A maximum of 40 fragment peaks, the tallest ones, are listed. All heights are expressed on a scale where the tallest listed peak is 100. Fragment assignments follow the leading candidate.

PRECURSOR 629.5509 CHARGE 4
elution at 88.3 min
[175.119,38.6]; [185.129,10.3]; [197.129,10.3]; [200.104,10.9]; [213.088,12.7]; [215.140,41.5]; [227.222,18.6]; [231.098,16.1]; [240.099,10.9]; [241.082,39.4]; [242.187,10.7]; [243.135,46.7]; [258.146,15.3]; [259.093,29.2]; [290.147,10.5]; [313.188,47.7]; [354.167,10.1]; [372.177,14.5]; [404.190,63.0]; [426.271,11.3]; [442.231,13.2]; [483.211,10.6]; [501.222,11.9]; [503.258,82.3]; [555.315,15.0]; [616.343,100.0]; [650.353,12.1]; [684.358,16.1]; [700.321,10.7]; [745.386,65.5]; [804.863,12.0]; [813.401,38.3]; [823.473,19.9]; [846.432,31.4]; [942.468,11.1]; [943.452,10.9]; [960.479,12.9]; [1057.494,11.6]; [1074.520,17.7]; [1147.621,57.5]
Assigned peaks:
175.119: y1
185.129: b2
200.104: int. AQ
213.088: int. TE-H2O
215.140: int. LE-CO
231.098: int. TE
241.082: int. EE-H2O
243.135: int. LE
259.093: int. EE
290.147: y2
313.188: b3
354.167: int. LEE-H2O
372.177: int. LEE
404.190: y3
426.271: b4
442.231: int. AQLE
501.222: int. LEEE
503.258: y4
555.315: b5
616.343: y5
684.358: b6
745.386: y6
813.401: b7
846.432: y7
942.468: y8-H2O
943.452: y8-NH3
960.479: y8
1057.494: y9-NH3
1074.520: y9
Possible sequences:
  IAQLEEELEEEQNNTELVNDR	99%
Elemental formula: C103H167N29O44 | Precursor mass error: +0.9 ppm | Share of listed intensity explained: 82% | Bonds covered: 15 of 20 | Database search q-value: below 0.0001 | From protein: Myosin-9 isoform X1 (myh9b, A0AC58J082) | Position in protein: 1734-1754 | Neutral mass: 2514.174 Da | Order not fixed by the main ion series: I1-A2, L8-Q12

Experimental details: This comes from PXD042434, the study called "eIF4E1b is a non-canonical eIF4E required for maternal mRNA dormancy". The sample comes from Danio rerio. The protease here was trypsin. Fragmentation method: HCD.